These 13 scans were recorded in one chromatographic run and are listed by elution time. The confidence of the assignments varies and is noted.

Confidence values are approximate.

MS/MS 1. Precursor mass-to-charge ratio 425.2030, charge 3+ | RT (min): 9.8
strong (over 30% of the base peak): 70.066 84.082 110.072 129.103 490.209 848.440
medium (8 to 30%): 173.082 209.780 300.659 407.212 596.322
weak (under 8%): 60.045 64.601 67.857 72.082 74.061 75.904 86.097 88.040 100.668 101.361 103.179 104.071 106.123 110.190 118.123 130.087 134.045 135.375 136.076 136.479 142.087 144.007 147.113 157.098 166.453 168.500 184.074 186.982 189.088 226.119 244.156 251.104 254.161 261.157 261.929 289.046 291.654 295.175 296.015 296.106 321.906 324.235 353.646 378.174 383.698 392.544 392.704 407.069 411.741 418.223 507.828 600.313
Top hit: RMSDPSHTTNK
ID confidence: fairly high, 90%
Calculated monoisotopic mass: 1272.5881 Da; Intensity explained: 48%; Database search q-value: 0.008; Residues the ladder does not order: R1-D4, P5-S6, H7-T9
Peak annotations: 147.113 is y1; 74.061 is y1^2+; 261.157 is y2; 600.313 is y5; 300.659 is y5^2+; 392.704 is y7^2+; 490.209 is b4; 129.103 is y1-H2O; 130.087 is y1-NH3; 291.654 is y5-H2O^2+; 383.698 is y7-H2O^2+; 60.045 is Imm-S; 70.066 is Imm-P; 84.082 is Imm-K-NH3; 88.040 is Imm-D; 110.072 is Imm-H

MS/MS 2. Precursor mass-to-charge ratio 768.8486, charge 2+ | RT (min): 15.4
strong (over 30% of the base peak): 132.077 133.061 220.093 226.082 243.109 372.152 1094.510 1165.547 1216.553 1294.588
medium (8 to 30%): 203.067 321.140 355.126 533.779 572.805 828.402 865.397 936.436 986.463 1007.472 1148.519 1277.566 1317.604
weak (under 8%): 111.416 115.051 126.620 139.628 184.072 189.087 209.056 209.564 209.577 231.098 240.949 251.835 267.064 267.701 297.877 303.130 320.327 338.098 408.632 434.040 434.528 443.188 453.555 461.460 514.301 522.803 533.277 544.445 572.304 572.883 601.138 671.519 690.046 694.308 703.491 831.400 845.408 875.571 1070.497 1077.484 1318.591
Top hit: NQEASAARASTETSN
ID confidence: high, 99%
Calculated monoisotopic mass: 1535.6812 Da; Intensity explained: 80%; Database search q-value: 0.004; Residues the ladder does not order: N1-Q2, A9-S10, T11-E12
Peak annotations: 133.061 is y1; 220.093 is y2; 321.140 is y3; 865.397 is y8; 936.436 is y9; 1007.472 is y10; 1094.510 is y11; 1165.547 is y12; 1294.588 is y13; 243.109 is b2; 372.152 is b3; 443.188 is b4; 828.402 is b8; 986.463 is b10; 1216.553 is b12; 1317.604 is b13; 115.051 is y1-H2O; 203.067 is y2-NH3; 303.130 is y3-H2O; 1077.484 is y11-NH3; 1148.519 is y12-NH3; 1277.566 is y13-NH3; 226.082 is b2-NH3; 355.126 is b3-NH3; 1070.497 is b11-NH3; 694.308 is b14-NH3^2+; 189.087 is internal ST; 231.098 is internal TE

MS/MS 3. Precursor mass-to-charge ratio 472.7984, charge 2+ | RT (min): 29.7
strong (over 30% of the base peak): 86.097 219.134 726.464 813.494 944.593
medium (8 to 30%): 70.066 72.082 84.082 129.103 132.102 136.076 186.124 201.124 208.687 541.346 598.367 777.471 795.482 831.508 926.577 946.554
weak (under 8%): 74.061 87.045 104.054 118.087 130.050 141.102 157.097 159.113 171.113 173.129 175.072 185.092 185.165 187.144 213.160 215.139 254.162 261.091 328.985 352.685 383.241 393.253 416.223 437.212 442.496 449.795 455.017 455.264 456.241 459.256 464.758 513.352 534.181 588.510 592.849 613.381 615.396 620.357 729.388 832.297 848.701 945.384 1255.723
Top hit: LTRAVGKSL
ID confidence: high, 99%
Calculated monoisotopic mass: 943.5815 Da; Intensity explained: 71%; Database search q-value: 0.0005; Residues the ladder does not order: R3-V5
Peak annotations: 132.102 is y1; 219.134 is y2; 831.508 is y8; 215.139 is b2; 541.346 is b5; 598.367 is b6; 726.464 is b7; 813.494 is b8; 201.124 is y2-H2O; 795.482 is b8-H2O; 187.144 is a2; 513.352 is a5; 944.593 is p; 129.103 is internal VG-CO; 157.097 is internal VG; 171.113 is internal AV; 186.124 is internal GK; 72.082 is Imm-V; 74.061 is Imm-T; 84.082 is Imm-K-NH3; 86.097 is Imm-L/I

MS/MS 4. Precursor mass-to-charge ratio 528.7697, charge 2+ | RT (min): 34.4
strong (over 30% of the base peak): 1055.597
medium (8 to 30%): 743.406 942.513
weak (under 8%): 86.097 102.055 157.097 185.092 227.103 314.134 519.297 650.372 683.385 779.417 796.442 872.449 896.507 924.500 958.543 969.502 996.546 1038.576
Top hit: SPEPTREQL
ID confidence: medium, 75%
Also possible: SPEPQDQKK [very low, 10%]
Peak annotations (best match): 743.406 is y6; 872.449 is y7; 969.502 is y8; 185.092 is b2; 314.134 is b3; 157.097 is a2; 86.097 is Imm-L/I; 102.055 is Imm-E

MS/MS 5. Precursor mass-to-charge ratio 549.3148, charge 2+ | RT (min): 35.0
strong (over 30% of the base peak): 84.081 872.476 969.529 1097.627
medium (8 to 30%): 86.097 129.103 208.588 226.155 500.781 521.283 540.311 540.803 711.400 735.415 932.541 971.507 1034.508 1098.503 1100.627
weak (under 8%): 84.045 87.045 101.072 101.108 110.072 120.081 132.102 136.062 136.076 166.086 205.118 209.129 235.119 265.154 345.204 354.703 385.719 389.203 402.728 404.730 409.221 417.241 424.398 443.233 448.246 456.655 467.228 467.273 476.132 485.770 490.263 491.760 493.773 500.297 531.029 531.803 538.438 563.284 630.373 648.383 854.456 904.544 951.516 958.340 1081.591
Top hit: KPHSRVQVF
ID confidence: high, 99%
Calculated monoisotopic mass: 1096.6142 Da; Intensity explained: 69%; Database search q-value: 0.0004; Residues the ladder does not order: R5-Q7
Peak annotations: 166.086 is y1; 265.154 is y2; 648.383 is y5; 735.415 is y6; 872.476 is y7; 969.529 is y8; 226.155 is b2; 417.241 is b7^2+; 932.541 is b8; 854.456 is y7-H2O; 951.516 is y8-H2O; 209.129 is b2-NH3; 345.204 is b3-H2O; 101.108 is a1; 904.544 is a8; 540.311 is p-H2O^2+; 540.803 is p-NH3^2+; 1097.627 is p; 235.119 is internal PH; 84.045 is Imm-Q-NH3; 84.081 is Imm-K-NH3; 101.072 is Imm-Q; 110.072 is Imm-H; 120.081 is Imm-F

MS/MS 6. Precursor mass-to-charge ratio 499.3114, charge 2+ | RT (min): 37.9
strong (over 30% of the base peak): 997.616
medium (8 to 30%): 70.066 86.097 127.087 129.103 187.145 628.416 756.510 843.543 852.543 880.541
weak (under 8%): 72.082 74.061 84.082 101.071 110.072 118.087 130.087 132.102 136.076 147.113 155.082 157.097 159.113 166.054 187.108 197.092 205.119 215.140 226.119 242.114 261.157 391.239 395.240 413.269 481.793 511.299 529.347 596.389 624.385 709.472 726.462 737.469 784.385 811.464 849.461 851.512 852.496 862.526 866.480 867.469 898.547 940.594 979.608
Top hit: GPSKVRVGVV
ID confidence: high, 99%
Calculated monoisotopic mass: 996.6080 Da; Intensity explained: 68%; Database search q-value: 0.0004; Residues the ladder does not order: R6-G8
Peak annotations: 118.087 is y1; 529.347 is y5; 628.416 is y6; 756.510 is y7; 843.543 is y8; 940.594 is y9; 155.082 is b2; 242.114 is b3; 391.239 is b8^2+; 880.541 is b9; 413.269 is y8-H2O^2+; 862.526 is b9-H2O; 127.087 is a2; 852.543 is a9; 997.616 is p; 70.066 is Imm-P; 72.082 is Imm-V; 84.082 is Imm-K-NH3

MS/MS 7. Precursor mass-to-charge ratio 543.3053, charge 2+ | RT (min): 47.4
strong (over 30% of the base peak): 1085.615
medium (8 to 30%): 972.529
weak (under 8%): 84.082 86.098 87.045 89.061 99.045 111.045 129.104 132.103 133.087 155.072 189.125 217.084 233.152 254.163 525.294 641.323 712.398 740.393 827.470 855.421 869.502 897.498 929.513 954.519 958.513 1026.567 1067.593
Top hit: RPRDASTLGL
ID confidence: fairly high, 90%
Calculated monoisotopic mass: 1084.5989 Da; Intensity explained: 67%; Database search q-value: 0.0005; Residues the ladder does not order: R3-D4, A5-L8
Peak annotations: 132.103 is y1; 189.125 is y2; 929.513 is y9; 254.163 is b2; 525.294 is b4; 897.498 is b8; 954.519 is b9; 869.502 is a8; 1085.615 is p; 86.098 is Imm-L/I

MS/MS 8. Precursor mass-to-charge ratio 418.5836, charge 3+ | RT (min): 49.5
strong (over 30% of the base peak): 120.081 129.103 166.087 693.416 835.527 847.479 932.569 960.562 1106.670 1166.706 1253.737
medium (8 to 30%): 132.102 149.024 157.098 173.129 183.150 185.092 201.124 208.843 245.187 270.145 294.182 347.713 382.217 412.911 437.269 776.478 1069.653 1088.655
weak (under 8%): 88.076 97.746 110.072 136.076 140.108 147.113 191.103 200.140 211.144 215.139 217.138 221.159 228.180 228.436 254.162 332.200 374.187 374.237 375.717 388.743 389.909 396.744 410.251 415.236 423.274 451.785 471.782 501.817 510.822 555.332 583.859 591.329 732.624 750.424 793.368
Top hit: SPKRPPSPIKF
ID confidence: high, 99%
Calculated monoisotopic mass: 1252.7292 Da; Intensity explained: 48%; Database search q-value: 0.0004; Residues the ladder does not order: R4-P6
Peak annotations: 166.087 is y1; 294.182 is y2; 1069.653 is y9; 1166.706 is y10; 583.859 is y10^2+; 185.092 is b2; 157.098 is b3^2+; 332.200 is b6^2+; 750.424 is b7; 375.717 is b7^2+; 847.479 is b8; 960.562 is b9; 1088.655 is b10; 415.236 is b8-H2O^2+; 471.782 is b9-H2O^2+; 932.569 is a9; 412.911 is p-NH3^3+; 1253.737 is p; 120.081 is Imm-F

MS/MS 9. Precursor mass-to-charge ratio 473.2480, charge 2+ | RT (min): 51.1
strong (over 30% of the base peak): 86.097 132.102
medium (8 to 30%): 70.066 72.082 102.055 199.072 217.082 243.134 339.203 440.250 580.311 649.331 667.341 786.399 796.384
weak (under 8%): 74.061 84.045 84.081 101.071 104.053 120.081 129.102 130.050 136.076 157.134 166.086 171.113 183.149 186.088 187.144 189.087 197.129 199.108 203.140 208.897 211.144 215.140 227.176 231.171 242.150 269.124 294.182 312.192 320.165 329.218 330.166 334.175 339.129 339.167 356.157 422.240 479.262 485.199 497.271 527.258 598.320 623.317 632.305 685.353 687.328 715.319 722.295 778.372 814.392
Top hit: TPIQGTSEL
ID confidence: high, 99%
Calculated monoisotopic mass: 944.4815 Da; Intensity explained: 81%; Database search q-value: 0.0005; Residues the ladder does not order: T1-P2
Peak annotations: 132.102 is y1; 199.108 is b2; 312.192 is b3; 440.250 is b4; 497.271 is b5; 598.320 is b6; 685.353 is b7; 814.392 is b8; 243.134 is y2-H2O; 330.166 is y3-H2O; 294.182 is b3-H2O; 422.240 is b4-H2O; 479.262 is b5-H2O; 580.311 is b6-H2O; 667.341 is b7-H2O; 796.384 is b8-H2O; 74.061 is a1; 171.113 is a2; 786.399 is a8; 183.149 is internal PI-CO; 186.088 is internal QG; 189.087 is internal TS; 199.072 is internal SE-H2O; 211.144 is internal PI; 217.082 is internal SE; 242.150 is internal IQ; 339.203 is internal PIQ; 70.066 is Imm-P; 84.045 is Imm-E-H2O; 86.097 is Imm-L/I; 101.071 is Imm-Q; 102.055 is Imm-E

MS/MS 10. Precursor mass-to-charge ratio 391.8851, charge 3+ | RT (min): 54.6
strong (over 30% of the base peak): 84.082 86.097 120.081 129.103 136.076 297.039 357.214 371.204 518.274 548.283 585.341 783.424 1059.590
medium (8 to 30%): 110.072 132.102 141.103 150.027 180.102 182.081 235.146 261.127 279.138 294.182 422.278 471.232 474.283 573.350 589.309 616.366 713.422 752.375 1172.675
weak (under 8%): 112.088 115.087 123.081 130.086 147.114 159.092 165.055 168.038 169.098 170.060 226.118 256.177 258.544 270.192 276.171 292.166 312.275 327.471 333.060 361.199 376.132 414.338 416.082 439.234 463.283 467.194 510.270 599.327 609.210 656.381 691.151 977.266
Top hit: RVDFAYKFK
ID confidence: high, 99%
Calculated monoisotopic mass: 1172.6342 Da; Intensity explained: 48%; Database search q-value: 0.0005; Residues the ladder does not order: R1-V2
Peak annotations: 147.114 is y1; 294.182 is y2; 422.278 is y3; 585.341 is y4; 656.381 is y5; 256.177 is b2; 371.204 is b3; 518.274 is b4; 589.309 is b5; 752.375 is b6; 129.103 is y1-H2O; 130.086 is y1-NH3; 276.171 is y2-H2O; 439.234 is internal YKF; 510.270 is internal FAYK; 84.082 is Imm-K-NH3; 112.088 is Imm-R-NH3; 120.081 is Imm-F; 136.076 is Imm-Y
Probably mixed in: RQADKVWRL, 3+, precursor 391.23. Ions: 132.102 is y1; 471.232 is b4; 474.283 is y3; 573.350 is y4; 599.327 is b5

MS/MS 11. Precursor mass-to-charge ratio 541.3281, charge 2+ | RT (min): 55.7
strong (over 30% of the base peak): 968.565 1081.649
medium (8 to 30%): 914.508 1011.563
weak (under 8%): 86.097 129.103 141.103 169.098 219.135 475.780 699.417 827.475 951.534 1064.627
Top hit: IPREQGLRL
ID confidence: fairly high, 90%
Calculated monoisotopic mass: 1080.6404 Da; Intensity explained: 81%; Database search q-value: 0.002; Residues the ladder does not order: P2-R8
Peak annotations: 968.565 is y8; 475.780 is b8^2+; 951.534 is y8-NH3; 1081.649 is p; 86.097 is Imm-L/I
Probably mixed in: APSQGRPGLSL, 2+, precursor 541.80. Ions: 169.098 is b2; 219.135 is y2; 699.417 is y7; 827.475 is y8; 914.508 is y9; 1011.563 is y10

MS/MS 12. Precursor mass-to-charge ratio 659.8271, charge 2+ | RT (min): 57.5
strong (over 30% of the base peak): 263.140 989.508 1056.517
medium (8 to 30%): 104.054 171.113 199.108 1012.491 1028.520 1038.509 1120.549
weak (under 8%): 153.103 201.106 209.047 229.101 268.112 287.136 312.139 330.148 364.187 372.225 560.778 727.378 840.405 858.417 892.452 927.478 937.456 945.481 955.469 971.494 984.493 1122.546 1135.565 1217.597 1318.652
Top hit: TPMPSRPSTTPF
ID confidence: high, 99%
Calculated monoisotopic mass: 1317.6387 Da; Intensity explained: 89%; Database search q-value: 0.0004; Residues the ladder does not order: S5-T9, P11-F12
Peak annotations: 263.140 is y2; 364.187 is y3; 892.452 is y8; 989.508 is y9; 1120.549 is y10; 560.778 is y10^2+; 1217.597 is y11; 199.108 is b2; 330.148 is b3; 955.469 is b9; 1056.517 is b10; 971.494 is y9-H2O; 312.139 is b3-H2O; 937.456 is b9-H2O; 1038.509 is b10-H2O; 1135.565 is b11-H2O; 171.113 is a2; 927.478 is a9; 1028.520 is a10; 1318.652 is p; 201.106 is internal PM-CO; 229.101 is internal PM; 104.054 is Imm-M

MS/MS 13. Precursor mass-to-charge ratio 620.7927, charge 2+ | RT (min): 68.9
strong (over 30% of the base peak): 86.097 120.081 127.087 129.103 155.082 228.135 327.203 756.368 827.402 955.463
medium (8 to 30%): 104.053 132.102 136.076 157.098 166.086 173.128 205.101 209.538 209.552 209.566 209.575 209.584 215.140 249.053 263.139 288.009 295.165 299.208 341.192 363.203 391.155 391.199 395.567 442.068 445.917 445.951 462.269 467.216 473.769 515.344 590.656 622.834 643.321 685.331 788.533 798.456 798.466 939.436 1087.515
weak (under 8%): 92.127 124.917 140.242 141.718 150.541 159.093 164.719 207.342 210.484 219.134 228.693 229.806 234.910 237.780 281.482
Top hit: GPMQAAYREAF
ID confidence: high, 99%
Calculated monoisotopic mass: 1239.5706 Da; Intensity explained: 33%; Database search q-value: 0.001; Residues the ladder does not order: G1-P2, Y7-A10
Peak annotations: 166.086 is y1; 685.331 is y5; 756.368 is y6; 827.402 is y7; 955.463 is y8; 155.082 is b2; 127.087 is a2; 104.053 is Imm-M; 120.081 is Imm-F; 136.076 is Imm-Y

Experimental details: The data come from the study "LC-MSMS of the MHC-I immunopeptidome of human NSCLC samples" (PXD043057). Species sampled: Homo sapiens. The sample: material: lung tumor tissue; clinical group: non-small cell lung carcinoma; extract: MHC class I immunoprecipitation (W6/32), eluted peptides. The peptides under study were measured in the absence of a protease digestion step. The instrument used was orbitrap.